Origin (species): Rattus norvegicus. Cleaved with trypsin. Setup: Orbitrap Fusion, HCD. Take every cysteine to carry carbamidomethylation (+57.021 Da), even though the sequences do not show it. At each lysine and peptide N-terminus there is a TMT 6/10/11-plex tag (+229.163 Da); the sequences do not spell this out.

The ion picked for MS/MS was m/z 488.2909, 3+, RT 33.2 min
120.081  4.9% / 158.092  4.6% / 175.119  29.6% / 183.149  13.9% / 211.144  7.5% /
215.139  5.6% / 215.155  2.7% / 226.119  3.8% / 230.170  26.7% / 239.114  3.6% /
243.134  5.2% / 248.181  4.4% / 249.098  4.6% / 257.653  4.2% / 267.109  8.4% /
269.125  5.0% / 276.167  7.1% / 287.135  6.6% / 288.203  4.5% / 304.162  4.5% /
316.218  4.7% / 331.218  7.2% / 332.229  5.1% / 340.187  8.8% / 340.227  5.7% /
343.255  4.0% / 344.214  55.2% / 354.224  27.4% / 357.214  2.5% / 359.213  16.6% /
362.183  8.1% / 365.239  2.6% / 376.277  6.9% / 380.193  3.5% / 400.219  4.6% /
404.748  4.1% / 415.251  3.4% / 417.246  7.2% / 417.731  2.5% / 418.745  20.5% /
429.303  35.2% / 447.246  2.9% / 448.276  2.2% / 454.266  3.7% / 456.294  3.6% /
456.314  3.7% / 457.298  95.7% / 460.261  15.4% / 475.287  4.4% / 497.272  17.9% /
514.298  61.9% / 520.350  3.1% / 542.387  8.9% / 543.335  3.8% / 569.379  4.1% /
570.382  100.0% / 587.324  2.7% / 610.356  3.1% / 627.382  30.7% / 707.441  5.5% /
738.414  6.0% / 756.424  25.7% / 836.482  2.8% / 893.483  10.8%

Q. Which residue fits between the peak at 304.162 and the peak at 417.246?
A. With a residue mass of 113.084, leucine or isoleucine (L/I) matches the gap of 113.084.

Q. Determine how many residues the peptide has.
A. 10 residues in total.

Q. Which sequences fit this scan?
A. NIIHELPLER
Probability: 0.99

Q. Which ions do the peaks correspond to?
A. y1-NH3 158.092 | y1 175.119 | int. LP-CO 183.149 | int. LP 211.144 | int. EL-CO 215.139 | tag ion 230.170 | int. HE-CO 239.114 | int. EL 243.134 | int. HE-H2O 249.098 | y4 2+ 257.653 | int. HE 267.109 | y2-NH3 287.135 | y2 304.162 | a1 316.218 | int. ELP 340.187 | b1 344.214 | b4 2+ 354.224 | int. IHE-H2O 362.183 | int. IHE 380.193 | y3-NH3 400.219 | y3 417.246 | b5 2+ 418.745 | a2 429.303 | y7 2+ 447.246 | b2 457.298 | b6 2+ 475.287 | y4-NH3 497.272 | y4 514.298 | a3 542.387 | b3 570.382 | y5-NH3 610.356 | y5 627.382 | b4 707.441 | y6-H2O 738.414 | y6 756.424 | b5 836.482 | y7 893.483

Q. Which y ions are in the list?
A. y1, y2, y3, y4, y5, y6 and y7.

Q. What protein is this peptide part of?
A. protein-serine/threonine phosphatase (Ssh2, A0ABK0L091), residues 810 to 819.

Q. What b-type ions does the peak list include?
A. b1, b2, b3, b4, b5 and b6.